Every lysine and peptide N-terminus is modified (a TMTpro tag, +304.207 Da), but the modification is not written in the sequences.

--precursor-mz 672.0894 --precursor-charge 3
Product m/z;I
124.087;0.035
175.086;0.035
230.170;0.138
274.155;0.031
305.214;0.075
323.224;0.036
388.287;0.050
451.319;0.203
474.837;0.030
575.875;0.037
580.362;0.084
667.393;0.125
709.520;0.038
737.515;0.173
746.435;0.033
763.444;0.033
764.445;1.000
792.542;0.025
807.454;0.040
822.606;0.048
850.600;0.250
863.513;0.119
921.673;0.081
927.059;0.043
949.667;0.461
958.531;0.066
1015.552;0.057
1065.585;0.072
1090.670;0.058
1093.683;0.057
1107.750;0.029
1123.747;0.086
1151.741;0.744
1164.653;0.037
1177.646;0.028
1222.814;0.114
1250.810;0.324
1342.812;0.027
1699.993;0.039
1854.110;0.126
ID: KLVW[Oxidation]VPSEK [90%]
Modifications: oxidation on W4 | Formula: C76[13C]21H159N15[15N]6O23 | Calculated mass: 2013.2444 Da | Matched intensity: 80% | Bond coverage: 8 of 8 | Observed mass: 2013.246 Da | Order not fixed by the main ion series: none
Peak identities: 305.214: tag ion; 451.319: y1; 580.362: y2; 667.393: y3; 709.520: a1; 737.515: b1; 746.435: y4-H2O; 764.445: y4; 822.606: a2; 850.600: b2; 863.513: y5; 921.673: a3; 949.667: b3; 1065.585: y6; 1123.747: a4; 1151.741: b4; 1164.653: y7; 1222.814: a5; 1250.810: b5

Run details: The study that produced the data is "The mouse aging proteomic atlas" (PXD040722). Organism of origin: Mus musculus. Sample conditions: strain: C57BL/6J; genotype: wild type; mixed in run: ages 6, 15, 24 and 30 months. The peptides result from digestion with trypsin. MS used: Orbitrap Fusion Lumos.